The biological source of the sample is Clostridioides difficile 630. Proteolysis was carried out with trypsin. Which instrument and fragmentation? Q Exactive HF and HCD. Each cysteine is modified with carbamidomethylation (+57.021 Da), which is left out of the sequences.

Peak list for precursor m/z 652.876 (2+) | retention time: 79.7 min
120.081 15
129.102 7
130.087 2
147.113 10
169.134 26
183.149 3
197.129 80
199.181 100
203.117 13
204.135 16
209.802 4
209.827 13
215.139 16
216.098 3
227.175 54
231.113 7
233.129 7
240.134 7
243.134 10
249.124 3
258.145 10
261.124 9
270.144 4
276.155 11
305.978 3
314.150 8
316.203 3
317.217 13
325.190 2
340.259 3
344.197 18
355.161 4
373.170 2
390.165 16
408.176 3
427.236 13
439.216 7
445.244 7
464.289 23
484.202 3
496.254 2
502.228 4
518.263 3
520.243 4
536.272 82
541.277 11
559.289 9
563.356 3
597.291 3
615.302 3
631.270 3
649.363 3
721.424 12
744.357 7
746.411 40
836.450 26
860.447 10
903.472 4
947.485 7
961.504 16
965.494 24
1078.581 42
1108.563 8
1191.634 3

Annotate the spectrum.
- immonium F, 120.081
- y1-H2O, 129.102
- y1-NH3, 130.087
- y1, 147.113
- a2, 199.181
- y2, 204.135
- b2, 227.175
- internal GTV-H2O, 240.134
- internal GTV, 258.145
- y3, 317.217
- b3, 340.259
- internal DGTV, 373.170
- y4, 464.289
- y5, 563.356
- y7, 721.424
- y8, 836.450
- y9-H2O, 947.485
- y9, 965.494
- y10, 1078.581

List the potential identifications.
LILEDGTVFIGK, 0.99

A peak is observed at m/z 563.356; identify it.
Ion: y5. m/z: 563.356. Corresponds to the last 5 residues (VFIGK), charge 1+.

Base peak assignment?
Identity of m/z 199.181: a2 - the first 2 residues (LI), charge 1+, minus CO.